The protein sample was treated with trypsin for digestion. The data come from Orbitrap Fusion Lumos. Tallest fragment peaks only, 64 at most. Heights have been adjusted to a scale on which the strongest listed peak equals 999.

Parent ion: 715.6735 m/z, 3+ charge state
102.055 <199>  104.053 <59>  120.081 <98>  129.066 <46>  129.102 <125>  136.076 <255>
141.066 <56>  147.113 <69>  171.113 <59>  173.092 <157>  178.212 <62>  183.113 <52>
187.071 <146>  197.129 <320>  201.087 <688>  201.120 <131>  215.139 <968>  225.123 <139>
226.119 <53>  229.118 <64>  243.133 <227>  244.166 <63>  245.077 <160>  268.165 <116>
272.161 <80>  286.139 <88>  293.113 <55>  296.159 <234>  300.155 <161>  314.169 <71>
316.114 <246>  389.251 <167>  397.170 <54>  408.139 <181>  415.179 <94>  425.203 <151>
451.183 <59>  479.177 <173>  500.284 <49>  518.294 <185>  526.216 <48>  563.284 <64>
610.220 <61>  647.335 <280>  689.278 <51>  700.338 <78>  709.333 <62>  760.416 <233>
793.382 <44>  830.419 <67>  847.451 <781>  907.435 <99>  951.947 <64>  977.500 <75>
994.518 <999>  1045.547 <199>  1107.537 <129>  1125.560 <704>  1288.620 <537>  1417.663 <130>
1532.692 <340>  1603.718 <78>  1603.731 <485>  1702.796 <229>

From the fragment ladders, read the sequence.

The precursor at m/z 715.6735 with charge 3+ has a neutral mass of 2143.999 Da.

Reading the y ions from the C-terminus, with water plus a proton (19.018) as the start:
y1 147.113: +128.095 = K
y3 389.251: +242.138 = a gap that fits E + L/I, or K + N (order open)
y4 518.294: +129.043 = E
y5 647.335: +129.041 = E
y6 760.416: +113.081 = L/I
y7 847.451: +87.035 = S
y8 994.518: +147.067 = F
y9 1125.560: +131.042 = M
y10 1288.620: +163.060 = Y
y11 1417.663: +129.043 = E
y12 1532.692: +115.029 = D
y13 1603.731: +71.039 = A
y14 1702.796: +99.065 = V
From the end of the y ladder to the whole peptide (MH+): 442.21 = an open gap

b ladder, read from the N-terminal end, beginning with a proton (1.007):
b2 243.133: +242.126 = a gap that fits E + L/I, or K + N (order open)
b3 314.169: +71.036 = A

The complement of y 1702.796 lies 129.05 from b 314.169: E

Putting the steps together: <gap 242.126>AEVADEYMFSLEE<gap 242.138>K. This is not a full sequence. Mass does not tell L from I, so L stands for either.

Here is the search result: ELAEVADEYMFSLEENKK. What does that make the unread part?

The gap of 242.126 is EL, calculated 242.127.
The gap of 242.138 is NK, calculated 242.138.
The whole peptide comes to 2143.998 Da, against 2143.999 measured.

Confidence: 99%
Peak identities: 147.113 y1; 389.251 y3; 518.294 y4; 647.335 y5; 760.416 y6; 847.451 y7; 994.518 y8; 1125.560 y9; 563.284 y9 2+; 1288.620 y10; 1417.663 y11; 709.333 y11 2+; 1532.692 y12; 1603.731 y13; 1702.796 y14; 951.947 y16 2+; 243.133 b2; 314.169 b3; 129.102 y1-H2O; 500.284 y4-H2O; 830.419 y7-NH3; 977.500 y8-NH3; 700.338 y11-H2O 2+; 225.123 b2-H2O; 296.159 b3-H2O; 425.203 b4-H2O; 102.055 a1; 215.139 a2; 171.113 internal VA; 173.092 internal AE-CO; 187.071 internal AD; 201.087 internal AE; 229.118 internal EV; 245.077 internal DE; 286.139 internal VAD; 293.113 internal EY; 300.155 internal AEV; 316.114 internal ADE; 408.139 internal DEY; 415.179 internal EVAD; 479.177 internal ADEY; 104.053 Imm-M; 120.081 Imm-F; 136.076 Imm-Y